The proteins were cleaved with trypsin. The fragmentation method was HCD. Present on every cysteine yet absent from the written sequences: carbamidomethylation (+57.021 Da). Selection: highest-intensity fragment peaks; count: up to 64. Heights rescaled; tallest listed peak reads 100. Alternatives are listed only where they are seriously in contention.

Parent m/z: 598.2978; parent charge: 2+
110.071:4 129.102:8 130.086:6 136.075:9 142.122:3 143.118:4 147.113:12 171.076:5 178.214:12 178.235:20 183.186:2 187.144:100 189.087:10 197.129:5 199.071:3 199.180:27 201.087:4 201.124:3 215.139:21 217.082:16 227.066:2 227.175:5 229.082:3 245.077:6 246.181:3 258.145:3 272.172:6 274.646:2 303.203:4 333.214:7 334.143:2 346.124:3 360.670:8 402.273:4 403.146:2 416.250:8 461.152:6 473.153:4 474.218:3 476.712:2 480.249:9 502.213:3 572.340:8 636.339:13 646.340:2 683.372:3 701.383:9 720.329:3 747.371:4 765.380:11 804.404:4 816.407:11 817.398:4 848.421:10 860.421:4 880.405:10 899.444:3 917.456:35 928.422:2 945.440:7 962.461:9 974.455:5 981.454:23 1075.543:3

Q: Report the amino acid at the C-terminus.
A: The residue is lysine (K).

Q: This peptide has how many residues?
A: 11 residues.

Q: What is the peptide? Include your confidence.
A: TLTDEGVM[Oxidation]SVK - 99%

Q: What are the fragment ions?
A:
- 147.11: y1 +K
- 246.18: y2 +V
- 333.21: y3 +S
- 480.25: y4 +M[Oxidation]
- 636.34: y6 +GV
- 765.38: y7 +E
- 880.41: y8 +D
- 981.45: y9 +T
- 215.14: b2 +TL
- 129.10: y1-18
- 130.09: y1-17
- 416.25: y4-64
- 572.34: y6-64
- 701.38: y7-64
- 747.37: y7-18
- 816.41: y8-64
- 917.46: y9-64
- 197.13: b2-18
- 187.14: a2
- 189.09: int. TD-28
- 199.07: int. TD-18
- 217.08: int. TD
- 227.07: int. DE-18
- 245.08: int. DE
- 334.14: int. VM[Oxidation]S
- 346.12: int. TDE
- 403.15: int. TDEG

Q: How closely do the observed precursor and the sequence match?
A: Taking 598.2974 as the calculated m/z, the error equals +0.7 ppm.

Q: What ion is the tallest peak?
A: m/z: 187.144 | Ion: a2 | Description: the first 2 residues (TL), charge 1+, minus CO